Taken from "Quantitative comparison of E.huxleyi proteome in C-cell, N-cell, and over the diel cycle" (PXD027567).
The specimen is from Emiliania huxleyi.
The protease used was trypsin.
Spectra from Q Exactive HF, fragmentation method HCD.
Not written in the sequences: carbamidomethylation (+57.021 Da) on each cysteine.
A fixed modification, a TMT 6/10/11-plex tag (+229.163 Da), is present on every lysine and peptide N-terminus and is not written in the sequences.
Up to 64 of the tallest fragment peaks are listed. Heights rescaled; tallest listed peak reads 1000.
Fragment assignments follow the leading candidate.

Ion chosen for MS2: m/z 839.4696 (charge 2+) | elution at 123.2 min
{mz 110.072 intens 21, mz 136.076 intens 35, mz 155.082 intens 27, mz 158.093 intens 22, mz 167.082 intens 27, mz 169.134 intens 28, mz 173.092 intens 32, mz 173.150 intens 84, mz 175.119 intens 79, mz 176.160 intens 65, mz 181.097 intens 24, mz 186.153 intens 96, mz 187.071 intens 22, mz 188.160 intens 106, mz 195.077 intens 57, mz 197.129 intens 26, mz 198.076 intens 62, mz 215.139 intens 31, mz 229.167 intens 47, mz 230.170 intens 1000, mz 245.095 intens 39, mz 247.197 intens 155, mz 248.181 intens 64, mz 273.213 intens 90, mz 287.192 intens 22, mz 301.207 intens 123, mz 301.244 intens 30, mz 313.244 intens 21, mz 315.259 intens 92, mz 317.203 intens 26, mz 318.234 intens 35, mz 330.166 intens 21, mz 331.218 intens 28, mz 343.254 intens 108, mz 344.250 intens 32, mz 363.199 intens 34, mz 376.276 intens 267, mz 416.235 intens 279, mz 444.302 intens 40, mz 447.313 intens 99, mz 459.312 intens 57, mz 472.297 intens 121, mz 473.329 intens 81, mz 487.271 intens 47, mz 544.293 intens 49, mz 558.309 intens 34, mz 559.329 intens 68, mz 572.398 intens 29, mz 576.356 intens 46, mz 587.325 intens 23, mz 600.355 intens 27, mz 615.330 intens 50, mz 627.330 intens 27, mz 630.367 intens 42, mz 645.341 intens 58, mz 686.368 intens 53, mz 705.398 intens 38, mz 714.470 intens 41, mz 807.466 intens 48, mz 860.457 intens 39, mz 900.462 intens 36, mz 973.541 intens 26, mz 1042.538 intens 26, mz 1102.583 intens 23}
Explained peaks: y1+ = 376.276; y2+ = 447.313; y3+ = 576.356; y4+ = 705.398; b1+ = 343.254; b2+ = 472.297; b3+ = 559.329; b4+ = 630.367; b6+ = 860.457; b7+ = 973.541; b8+ = 1102.583; a1+ = 315.259; a2+ = 444.302; whole tag = 230.170
Putative peptide: LESATEIEEAK - 0.99
Elemental formula: C67[13C]8H126N14[15N]2O26
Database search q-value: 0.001
Protein: Mitochondrial proton/calcium exchanger protein (EMIHUDRAFT_444486, R1CFX0)
Position in protein: 518-528
Species: Emiliania huxleyi
Observed mass: 1676.925 Da
Residues the ladder does not order: T5-E6